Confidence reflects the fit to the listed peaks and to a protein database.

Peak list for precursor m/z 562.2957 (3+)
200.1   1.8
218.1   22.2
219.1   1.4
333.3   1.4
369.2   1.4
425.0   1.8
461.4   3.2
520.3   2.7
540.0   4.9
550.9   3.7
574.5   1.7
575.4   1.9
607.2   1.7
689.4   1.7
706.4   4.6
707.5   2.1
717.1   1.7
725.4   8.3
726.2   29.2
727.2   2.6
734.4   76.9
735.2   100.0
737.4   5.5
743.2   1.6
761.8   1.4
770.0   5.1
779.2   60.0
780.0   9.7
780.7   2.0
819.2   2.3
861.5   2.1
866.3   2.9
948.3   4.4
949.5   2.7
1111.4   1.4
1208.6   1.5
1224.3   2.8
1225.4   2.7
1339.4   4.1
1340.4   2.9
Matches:
- KSFEDVLEYLKDAK: high
Modified residues: none; Molecular formula: C77H121N17O25; Mass error: -4.0 ppm; Share of listed intensity explained: 85%; Source protein: 5,10-methylenetetrahydrofolate reductase (CPZ25_011930, A0A4P9C970); Position in protein: 7-20; Measured neutral mass: 1683.865 Da; Residues the ladder does not order: F3-D5, K11-D12, A13-K14
Labelled peaks:
  218.1 y2
  461.4 y4
  737.4 y6
  866.3 y7
  540.0 y9++
  735.2 y12++
  779.2 y13++
  607.2 b5
  706.4 b6
  819.2 b7
  948.3 b8
  1111.4 b9
  734.4 b12++
  725.4 b12-H2O++
  726.2 y12-H2O++ or b12-NH3++
  707.5 b6 M+1
  949.5 b8 M+1

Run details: organism=Eubacterium maltosivorans. The sample: material: cells; time: late exponential phase. The proteins underwent trypsin digestion. The spectra come from LTQ Orbitrap, and fragmentation was by CID. MS2 resolution: low (0.5 m/z tolerance).